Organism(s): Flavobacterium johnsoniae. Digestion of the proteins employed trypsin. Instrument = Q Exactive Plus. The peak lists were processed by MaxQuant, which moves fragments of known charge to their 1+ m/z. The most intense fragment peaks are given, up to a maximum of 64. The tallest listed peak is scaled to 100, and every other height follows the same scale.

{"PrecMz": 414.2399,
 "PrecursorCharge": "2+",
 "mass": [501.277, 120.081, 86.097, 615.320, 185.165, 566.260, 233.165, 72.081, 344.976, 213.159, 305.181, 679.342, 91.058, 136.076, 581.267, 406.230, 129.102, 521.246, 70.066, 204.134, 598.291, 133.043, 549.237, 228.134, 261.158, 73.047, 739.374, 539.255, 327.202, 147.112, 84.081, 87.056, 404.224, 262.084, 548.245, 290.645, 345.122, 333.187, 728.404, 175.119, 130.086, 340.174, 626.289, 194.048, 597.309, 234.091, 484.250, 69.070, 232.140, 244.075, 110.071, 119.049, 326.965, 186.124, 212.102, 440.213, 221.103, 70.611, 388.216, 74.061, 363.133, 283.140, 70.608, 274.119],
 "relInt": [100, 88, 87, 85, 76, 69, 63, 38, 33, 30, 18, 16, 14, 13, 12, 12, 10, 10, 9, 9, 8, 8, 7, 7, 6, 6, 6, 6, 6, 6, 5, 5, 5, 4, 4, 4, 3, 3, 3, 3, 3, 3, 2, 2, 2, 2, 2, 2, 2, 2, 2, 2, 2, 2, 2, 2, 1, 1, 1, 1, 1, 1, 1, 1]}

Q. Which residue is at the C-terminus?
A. Arginine, R.

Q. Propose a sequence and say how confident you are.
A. VINPATGR [almost certain]

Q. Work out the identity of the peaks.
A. y5 (501.277); imm. L/I (86.097); y6 (615.320); a2 (185.165); imm. V (72.081); b2 (213.159); imm. P (70.066); y6-NH3 (598.291); internal IN (228.134); b3 (327.202); imm. N (87.056); y4 (404.224); y3 (333.187); y7 (728.404); y1 (175.119); y6-H2O (597.309); y5-NH3 (484.250); y2 (232.140); internal NP (212.102); imm. T (74.061); internal NPA (283.140)

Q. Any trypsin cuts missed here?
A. The peptide contains none.